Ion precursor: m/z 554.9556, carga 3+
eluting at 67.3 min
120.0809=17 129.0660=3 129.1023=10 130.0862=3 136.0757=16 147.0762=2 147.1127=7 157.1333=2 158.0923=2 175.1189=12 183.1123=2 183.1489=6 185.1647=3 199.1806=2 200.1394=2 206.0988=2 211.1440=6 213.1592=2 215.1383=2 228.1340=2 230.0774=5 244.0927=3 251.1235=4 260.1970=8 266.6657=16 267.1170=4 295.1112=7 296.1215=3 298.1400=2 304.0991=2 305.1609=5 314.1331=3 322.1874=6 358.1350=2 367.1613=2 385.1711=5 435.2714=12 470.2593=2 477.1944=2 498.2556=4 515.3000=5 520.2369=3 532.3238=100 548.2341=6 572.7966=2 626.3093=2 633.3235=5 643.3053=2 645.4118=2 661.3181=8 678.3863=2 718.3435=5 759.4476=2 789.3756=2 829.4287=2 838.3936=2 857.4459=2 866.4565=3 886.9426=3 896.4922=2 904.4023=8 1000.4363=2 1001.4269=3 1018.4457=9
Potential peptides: {"YPDTAIGADNIPLFR": 0.99}
Mods: none
Calculated monoisotopic mass: 1661.8413 Da
Precursor error: +2.2 ppm
Bonds covered: 11 of 14
Neutral mass: 1661.845 Da
Stretches of unproven order: Y1-T4
Matched peaks: y1 175.1189, y2 322.1874, y3 435.2714, y4 532.3238, y4++ 266.6657, y5 645.4118, y6 759.4476, b4 477.1944, b5 548.2341, b6 661.3181, b7 718.3435, b8 789.3756, b9 904.4023, b10 1018.4457, y1-NH3 158.0923, y2-NH3 305.1609, y4-NH3 515.3000, y7-NH3 857.4459, b3-H2O 358.1350, b6-H2O 643.3053, b10-H2O 1000.4363, b10-NH3 1001.4269, a5 520.2369, a6 633.3235, GA internal 129.0660, IP-CO internal 183.1489, NI-CO internal 200.1394, IP internal 211.1440, NI internal 228.1340, DN internal 230.0774, GAD internal 244.0927, PDT-H2O internal 296.1215, PDT internal 314.1331, PDTA internal 385.1711, PDTAI internal 498.2556, imm F 120.0809, imm Y 136.0757

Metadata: The specimen is from Maribacter sp. MAR_2009_72. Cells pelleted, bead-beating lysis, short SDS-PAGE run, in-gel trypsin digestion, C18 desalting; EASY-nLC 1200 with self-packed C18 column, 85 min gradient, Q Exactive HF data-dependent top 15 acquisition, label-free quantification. Proteins were cut into peptides with trypsin. Note that the data were acquired on Q Exactive HF with HCD fragmentation.